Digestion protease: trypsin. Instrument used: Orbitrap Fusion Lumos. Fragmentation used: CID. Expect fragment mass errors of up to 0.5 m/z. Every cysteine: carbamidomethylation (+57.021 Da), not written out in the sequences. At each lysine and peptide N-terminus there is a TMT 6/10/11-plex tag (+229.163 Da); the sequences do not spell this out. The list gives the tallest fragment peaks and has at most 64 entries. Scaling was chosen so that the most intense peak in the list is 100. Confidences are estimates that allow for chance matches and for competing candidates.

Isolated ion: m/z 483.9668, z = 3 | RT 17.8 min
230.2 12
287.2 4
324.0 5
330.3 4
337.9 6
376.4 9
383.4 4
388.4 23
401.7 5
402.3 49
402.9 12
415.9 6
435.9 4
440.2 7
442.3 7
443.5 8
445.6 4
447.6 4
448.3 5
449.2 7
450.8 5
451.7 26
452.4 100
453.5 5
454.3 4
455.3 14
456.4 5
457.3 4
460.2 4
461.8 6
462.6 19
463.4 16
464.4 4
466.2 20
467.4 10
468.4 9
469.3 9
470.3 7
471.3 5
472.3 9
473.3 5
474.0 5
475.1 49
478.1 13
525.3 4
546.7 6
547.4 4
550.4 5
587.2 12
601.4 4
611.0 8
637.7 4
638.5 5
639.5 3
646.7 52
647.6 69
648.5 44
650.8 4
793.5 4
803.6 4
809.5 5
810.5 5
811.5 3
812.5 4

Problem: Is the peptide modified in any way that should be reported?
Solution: No, none to report.

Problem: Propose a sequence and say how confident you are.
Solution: KSEPSSK
ID confidence: 0.99
Could also be: none in contention

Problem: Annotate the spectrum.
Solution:
ion	m/z
y4	647.6
a2	646.7
b3(2+)	402.3
precursor-H2O(3+)	478.1
y1	376.4
y3	550.4
b3	803.6